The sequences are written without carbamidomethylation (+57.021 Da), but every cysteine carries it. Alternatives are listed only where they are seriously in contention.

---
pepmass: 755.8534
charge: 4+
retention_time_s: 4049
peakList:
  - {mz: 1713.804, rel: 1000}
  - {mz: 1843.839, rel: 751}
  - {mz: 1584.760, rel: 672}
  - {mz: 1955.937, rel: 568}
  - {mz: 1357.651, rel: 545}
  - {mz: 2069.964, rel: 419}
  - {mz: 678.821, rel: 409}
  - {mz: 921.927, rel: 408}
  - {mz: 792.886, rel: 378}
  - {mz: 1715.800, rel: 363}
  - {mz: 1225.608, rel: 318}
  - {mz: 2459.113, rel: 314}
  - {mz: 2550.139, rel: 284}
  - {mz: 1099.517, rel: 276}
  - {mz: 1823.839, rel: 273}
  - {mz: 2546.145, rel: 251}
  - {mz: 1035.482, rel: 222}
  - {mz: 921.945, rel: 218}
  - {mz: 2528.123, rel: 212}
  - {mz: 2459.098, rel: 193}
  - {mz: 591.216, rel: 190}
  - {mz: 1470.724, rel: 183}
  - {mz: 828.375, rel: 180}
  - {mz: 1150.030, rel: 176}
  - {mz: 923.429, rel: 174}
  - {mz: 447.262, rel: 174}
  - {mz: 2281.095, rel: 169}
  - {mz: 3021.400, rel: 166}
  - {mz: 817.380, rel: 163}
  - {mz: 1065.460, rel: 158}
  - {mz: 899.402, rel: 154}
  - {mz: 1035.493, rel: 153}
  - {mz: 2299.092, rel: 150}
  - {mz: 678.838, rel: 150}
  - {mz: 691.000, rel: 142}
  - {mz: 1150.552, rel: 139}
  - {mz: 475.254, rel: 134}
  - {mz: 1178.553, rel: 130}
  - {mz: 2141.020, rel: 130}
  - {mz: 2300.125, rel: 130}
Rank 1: VDFISCTGANLEEDLMNLVAHSHYER
Reliability: 99%
Modified residues: only the fixed ones
Chemical formula: C129H198N36O44S2
Monoisotopic mass: 3019.3804 Da
Error: +1.4 ppm
Explained intensity: 63%
Residues the ladder does not order: V1-I4, D14-L15, N17-V19, H21-R26
Assignments:
- y(14), 1713.804
- y(13), 1584.760
- y(16), 1955.937
- y(17), 2069.964
- y(11)^2, 678.821
- y(15)^2, 921.927
- y(13)^2, 792.886
- y(10), 1225.608
- y(21), 2459.113
- y(19)^2, 1099.517
- y(22), 2546.145
- y(22)-H2O, 2528.123
- y(6), 828.375
- y(20)^2, 1150.030
- a(4), 447.262
- y(20)-H2O, 2281.095
- b(10), 1065.460
- y(7), 899.402
- y(17)^2, 1035.493
- y(20), 2299.092
- a(11), 1150.552
- b(4), 475.254
- b(11), 1178.553
- y(18), 2141.020

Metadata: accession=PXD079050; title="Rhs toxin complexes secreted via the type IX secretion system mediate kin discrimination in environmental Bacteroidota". Sample from Chryseobacterium nematophagum. Sample details: material: culture supernatant (secreted proteins); genotype: wild type; time: overnight culture; extract: TCA precipitation. Digestion of the proteins employed trypsin. MS instrument: timsTOF HT.